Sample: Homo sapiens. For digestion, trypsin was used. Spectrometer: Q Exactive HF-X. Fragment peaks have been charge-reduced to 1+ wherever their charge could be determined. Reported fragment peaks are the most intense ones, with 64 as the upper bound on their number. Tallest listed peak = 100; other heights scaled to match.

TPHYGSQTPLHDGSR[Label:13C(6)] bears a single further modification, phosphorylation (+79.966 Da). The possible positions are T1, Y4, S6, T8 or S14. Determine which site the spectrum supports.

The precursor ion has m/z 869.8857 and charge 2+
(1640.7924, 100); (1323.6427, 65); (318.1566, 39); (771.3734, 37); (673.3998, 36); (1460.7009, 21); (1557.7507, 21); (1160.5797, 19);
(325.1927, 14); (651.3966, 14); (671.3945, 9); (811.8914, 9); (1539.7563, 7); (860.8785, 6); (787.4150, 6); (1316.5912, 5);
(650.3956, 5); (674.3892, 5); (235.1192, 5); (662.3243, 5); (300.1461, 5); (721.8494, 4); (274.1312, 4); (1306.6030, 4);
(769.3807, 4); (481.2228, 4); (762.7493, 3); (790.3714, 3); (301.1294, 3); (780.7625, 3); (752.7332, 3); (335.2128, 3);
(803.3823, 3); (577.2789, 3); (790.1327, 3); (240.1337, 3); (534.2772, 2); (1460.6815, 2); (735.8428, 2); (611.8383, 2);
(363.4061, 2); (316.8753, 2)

For y12 at 1323.6427, y13 at 1460.7009 and y14 at 1557.7507, T1 gives a match and placement on Y4 gives none. The observation of y12 at 1323.6427, y13 at 1460.7009 and y14 at 1557.7507 is consistent with T1 and inconsistent with S6. Checked against y12 at 1323.6427, y13 at 1460.7009 and y14 at 1557.7507: T1 fits, no fit for T8. The position is T1, as in T[Phospho]PHYGSQTPLHDGSR[Label:13C(6)].

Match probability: 0.99
Peaks accounted for:
mz,ion
235.1192,int(PH)
301.1294,int(HY)
318.1566,b3-H3PO4
325.1927,y3
481.2228,b4-H3PO4
577.2789,y5
662.3243,y12++
721.8494,y13-H2O++
787.4150,y7
860.8785,precursor-H2O++
1160.5797,y11
1306.6030,y12-NH3
1323.6427,y12
1460.7009,y13
1557.7507,y14